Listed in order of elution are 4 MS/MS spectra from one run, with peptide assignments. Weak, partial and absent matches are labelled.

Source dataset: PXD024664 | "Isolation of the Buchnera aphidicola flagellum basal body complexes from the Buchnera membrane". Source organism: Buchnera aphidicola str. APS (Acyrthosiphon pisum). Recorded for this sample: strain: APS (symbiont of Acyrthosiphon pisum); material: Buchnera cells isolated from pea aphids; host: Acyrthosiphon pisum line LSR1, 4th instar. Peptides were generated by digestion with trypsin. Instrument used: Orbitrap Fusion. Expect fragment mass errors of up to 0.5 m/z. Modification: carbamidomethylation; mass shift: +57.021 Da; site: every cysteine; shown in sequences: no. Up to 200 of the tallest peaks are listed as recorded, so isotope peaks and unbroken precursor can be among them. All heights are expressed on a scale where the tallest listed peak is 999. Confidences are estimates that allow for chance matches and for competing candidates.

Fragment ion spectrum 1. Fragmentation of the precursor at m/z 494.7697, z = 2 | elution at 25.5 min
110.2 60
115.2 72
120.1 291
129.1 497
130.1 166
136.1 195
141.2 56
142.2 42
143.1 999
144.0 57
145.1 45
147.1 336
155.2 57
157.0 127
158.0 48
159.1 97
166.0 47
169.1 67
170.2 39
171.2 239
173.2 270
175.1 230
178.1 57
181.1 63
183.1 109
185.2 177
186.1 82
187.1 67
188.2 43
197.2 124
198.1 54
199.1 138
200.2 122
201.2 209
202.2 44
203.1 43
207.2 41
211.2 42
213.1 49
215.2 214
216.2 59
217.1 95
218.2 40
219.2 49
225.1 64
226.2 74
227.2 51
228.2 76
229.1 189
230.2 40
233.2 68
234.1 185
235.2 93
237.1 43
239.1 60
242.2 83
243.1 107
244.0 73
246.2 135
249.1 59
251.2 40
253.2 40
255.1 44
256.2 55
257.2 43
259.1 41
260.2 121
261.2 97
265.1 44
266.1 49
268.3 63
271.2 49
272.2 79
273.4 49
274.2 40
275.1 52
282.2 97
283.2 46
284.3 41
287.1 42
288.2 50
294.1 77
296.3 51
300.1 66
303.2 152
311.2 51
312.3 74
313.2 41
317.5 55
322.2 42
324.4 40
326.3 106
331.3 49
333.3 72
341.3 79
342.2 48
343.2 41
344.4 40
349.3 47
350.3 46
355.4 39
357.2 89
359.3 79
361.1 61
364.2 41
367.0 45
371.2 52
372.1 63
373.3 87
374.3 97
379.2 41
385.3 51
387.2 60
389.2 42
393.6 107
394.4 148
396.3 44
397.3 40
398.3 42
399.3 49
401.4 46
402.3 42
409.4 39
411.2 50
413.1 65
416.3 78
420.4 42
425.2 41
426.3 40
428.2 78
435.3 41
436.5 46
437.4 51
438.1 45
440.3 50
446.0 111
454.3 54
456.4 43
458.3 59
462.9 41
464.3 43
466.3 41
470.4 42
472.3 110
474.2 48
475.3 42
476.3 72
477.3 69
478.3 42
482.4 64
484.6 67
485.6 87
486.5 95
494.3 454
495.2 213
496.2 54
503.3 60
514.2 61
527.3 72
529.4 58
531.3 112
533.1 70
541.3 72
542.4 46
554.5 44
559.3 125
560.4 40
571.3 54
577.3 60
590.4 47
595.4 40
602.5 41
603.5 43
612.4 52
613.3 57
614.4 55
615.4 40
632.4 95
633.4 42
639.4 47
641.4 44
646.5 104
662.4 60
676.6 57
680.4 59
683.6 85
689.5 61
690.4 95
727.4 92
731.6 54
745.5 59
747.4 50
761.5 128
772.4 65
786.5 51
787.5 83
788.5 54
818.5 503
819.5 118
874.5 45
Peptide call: GIGDDSALIK
Conf.: 95%
Also possible: n/a
Annotated peaks: y1-H2O 129.1, a2 143.1, y1 147.1, b2 171.2, b3 228.2, y2-H2O 242.2, y2 260.2, y3 373.3, b5 458.3, y5 531.3, y6 646.5, y7 761.5, y8 818.5, y8 M+1 819.5

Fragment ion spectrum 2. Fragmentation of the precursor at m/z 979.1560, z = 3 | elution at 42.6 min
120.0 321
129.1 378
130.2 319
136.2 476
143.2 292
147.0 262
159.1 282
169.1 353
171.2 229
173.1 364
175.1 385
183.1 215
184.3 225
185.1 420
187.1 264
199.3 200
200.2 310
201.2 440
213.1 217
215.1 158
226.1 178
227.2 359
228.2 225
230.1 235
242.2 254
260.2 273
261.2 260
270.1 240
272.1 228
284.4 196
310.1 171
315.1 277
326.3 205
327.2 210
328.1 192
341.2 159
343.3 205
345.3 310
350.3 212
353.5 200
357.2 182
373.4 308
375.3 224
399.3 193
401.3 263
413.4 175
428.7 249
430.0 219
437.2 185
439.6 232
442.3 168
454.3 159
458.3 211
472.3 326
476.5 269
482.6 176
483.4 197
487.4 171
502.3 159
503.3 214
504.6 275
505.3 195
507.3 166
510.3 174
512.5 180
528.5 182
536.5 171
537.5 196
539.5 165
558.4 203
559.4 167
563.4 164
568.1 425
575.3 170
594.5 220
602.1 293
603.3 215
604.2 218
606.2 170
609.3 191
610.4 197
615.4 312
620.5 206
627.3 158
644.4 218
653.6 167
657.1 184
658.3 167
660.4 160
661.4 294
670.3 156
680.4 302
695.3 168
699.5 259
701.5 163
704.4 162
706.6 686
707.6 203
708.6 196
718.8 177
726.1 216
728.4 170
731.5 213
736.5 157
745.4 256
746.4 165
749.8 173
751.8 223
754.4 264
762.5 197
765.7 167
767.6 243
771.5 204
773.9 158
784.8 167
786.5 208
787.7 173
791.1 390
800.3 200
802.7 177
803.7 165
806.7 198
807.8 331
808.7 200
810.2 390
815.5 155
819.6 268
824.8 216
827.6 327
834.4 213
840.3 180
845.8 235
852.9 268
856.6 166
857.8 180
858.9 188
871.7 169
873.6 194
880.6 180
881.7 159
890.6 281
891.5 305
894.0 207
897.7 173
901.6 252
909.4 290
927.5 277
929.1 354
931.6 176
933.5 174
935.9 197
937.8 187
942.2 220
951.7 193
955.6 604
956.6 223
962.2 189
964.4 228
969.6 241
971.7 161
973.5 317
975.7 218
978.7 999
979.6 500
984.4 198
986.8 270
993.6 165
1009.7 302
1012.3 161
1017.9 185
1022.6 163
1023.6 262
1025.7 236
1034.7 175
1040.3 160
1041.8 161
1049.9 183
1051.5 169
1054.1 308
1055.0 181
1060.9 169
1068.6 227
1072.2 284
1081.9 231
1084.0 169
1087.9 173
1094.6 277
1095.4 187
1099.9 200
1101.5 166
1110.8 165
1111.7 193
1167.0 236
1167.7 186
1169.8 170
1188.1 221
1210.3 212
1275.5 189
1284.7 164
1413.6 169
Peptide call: no reliable match

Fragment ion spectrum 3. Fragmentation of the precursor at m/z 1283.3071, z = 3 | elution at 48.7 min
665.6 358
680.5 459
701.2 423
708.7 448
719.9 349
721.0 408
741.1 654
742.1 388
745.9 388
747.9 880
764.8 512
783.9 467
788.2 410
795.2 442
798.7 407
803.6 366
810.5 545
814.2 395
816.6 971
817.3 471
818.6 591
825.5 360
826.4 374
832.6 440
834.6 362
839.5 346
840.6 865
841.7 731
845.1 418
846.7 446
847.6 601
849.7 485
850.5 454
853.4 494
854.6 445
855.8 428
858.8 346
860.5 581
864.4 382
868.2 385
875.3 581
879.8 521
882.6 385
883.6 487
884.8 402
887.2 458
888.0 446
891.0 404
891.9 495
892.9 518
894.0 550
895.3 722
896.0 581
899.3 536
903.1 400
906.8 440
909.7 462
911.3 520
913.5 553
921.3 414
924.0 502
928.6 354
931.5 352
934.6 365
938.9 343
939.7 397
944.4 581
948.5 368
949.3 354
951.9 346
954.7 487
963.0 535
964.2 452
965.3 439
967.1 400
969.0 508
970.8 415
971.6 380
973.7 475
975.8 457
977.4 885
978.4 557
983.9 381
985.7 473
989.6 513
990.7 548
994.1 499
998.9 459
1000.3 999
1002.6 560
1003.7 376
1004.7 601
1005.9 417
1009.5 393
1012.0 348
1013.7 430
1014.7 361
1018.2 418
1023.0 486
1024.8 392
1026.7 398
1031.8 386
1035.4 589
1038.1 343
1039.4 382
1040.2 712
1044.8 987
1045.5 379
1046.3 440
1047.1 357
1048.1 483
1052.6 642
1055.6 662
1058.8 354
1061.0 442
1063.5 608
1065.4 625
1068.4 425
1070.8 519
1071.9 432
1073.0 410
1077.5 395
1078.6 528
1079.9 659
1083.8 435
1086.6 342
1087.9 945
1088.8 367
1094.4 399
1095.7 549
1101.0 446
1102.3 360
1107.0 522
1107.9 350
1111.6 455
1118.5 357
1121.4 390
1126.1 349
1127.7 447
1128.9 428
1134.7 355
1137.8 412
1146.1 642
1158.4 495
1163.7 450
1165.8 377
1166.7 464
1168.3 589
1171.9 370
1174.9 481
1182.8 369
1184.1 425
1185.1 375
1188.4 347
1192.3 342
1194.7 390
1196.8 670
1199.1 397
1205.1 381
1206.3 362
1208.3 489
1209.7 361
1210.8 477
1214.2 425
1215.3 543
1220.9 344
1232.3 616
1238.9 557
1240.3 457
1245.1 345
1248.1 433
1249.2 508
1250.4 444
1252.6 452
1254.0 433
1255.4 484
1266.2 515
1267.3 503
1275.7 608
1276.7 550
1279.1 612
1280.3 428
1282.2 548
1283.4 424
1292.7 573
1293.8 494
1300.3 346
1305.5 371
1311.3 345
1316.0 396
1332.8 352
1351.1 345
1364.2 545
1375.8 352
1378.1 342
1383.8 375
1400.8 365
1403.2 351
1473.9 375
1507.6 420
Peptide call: no confident match

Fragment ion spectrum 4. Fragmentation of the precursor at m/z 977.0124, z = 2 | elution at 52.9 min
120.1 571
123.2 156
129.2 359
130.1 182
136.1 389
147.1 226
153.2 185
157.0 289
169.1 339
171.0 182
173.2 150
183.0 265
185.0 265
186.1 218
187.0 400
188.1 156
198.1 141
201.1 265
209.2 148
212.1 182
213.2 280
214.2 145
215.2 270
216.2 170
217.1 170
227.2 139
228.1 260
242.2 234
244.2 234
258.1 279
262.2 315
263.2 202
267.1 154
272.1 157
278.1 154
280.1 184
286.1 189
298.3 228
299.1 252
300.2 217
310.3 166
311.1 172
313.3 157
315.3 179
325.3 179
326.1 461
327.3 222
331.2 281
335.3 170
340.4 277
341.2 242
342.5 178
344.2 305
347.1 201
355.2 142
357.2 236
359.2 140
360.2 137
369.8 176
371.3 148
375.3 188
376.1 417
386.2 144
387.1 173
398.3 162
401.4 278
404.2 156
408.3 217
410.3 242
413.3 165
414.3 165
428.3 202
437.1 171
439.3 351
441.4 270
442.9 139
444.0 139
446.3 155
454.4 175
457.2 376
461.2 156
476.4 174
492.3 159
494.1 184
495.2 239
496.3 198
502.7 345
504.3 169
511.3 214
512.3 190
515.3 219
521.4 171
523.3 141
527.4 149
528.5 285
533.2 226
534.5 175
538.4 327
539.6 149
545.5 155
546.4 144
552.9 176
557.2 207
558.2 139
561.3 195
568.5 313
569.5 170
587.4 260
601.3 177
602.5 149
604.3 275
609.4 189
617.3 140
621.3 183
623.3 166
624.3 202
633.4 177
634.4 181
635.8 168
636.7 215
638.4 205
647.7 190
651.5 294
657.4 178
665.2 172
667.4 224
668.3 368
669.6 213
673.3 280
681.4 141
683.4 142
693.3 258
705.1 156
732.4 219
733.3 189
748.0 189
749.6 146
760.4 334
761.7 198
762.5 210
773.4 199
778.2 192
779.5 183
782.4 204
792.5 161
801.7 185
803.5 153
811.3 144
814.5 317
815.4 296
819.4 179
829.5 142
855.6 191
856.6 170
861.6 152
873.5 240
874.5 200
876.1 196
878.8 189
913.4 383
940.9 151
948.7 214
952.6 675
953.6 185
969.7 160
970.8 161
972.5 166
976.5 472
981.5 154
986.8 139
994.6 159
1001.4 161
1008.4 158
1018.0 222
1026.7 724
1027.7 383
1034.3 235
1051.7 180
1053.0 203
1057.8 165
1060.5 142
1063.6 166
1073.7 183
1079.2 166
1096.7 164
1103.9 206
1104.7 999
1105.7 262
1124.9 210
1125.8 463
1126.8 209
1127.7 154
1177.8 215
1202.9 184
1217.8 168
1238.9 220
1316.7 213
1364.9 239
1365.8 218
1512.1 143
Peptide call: no reliable match